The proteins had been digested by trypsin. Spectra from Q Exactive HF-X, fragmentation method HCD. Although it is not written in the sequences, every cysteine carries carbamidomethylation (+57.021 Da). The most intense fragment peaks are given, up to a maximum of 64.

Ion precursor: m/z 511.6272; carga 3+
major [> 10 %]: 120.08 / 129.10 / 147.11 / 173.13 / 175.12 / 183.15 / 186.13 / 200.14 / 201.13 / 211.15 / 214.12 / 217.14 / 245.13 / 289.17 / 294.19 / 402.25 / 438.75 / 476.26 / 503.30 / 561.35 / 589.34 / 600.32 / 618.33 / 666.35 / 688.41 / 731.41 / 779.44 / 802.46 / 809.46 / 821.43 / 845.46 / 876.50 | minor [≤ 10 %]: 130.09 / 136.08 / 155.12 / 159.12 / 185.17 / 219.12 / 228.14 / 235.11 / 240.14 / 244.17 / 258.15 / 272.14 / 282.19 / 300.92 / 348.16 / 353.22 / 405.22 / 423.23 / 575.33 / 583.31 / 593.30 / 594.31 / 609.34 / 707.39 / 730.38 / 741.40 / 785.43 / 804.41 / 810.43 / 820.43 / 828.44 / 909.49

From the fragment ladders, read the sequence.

Neutral precursor mass: 1531.860 Da, from m/z 511.6272 at charge 3+.

Reading the y ions from the C-terminus, with water plus a proton (19.018) as the start:
y1 175.12: +156.10 = R
y2 289.17: +114.05 = N
y3 402.25: +113.08 = L/I
y4 503.30: +101.05 = T
y5 618.33: +115.03 = D
y6 731.41: +113.08 = L/I
y7 845.46: +114.05 = N
Last y -> MH+ (whole peptide): 687.41 = an unresolved gap

Series: b; read from: N-terminus; start: a proton (1.007):
b2 258.15: +257.14 = perhaps E + K, or R + T (order unknown)
b3 405.22: +147.07 = F
b4 476.26: +71.04 = A
b5 589.34: +113.08 = L/I
b6 688.41: +99.07 = V
b7 802.46: +114.05 = N

Partial sequence: [gap 257.14]FALVNLDTLNR. I and L are not distinguished.

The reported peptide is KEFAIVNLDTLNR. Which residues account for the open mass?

- KE: calculated 257.138, observed 257.14
Whole peptide: calculated 1531.836 Da, measured 1531.860.

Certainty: very strong
Annotation:
| m/z | ion |
|---|---|
| 120.08 | imm. F |
| 175.12 | y1 |
| 186.13 | int(VN-CO) |
| 200.14 | int(NL-CO) |
| 214.12 | int(VN) |
| 219.12 | int(FA) |
| 228.14 | int(NL) |
| 240.14 | b2-H2O |
| 258.15 | b2 |
| 272.14 | y2-NH3 |
| 289.17 | y2 |
| 348.16 | int(EFA) |
| 402.25 | y3 |
| 405.22 | b3 |
| 423.23 | y7^2+ |
| 476.26 | b4 |
| 503.30 | y4 |
| 561.35 | a5 |
| 589.34 | b5 |
| 600.32 | y5-H2O |
| 618.33 | y5 |
| 688.41 | b6 |
| 731.41 | y6 |
| 785.43 | b7-NH3 |
| 802.46 | b7 |
| 828.44 | y7-NH3 |
| 845.46 | y7 |
Apparently also in the isolation window: FPIGSVEFK, charge 2, m/z 512.29; its peaks: y1 147.11, b2 245.13, y2 294.19, y6 666.35, b7 730.38, y7 779.44, y8 876.50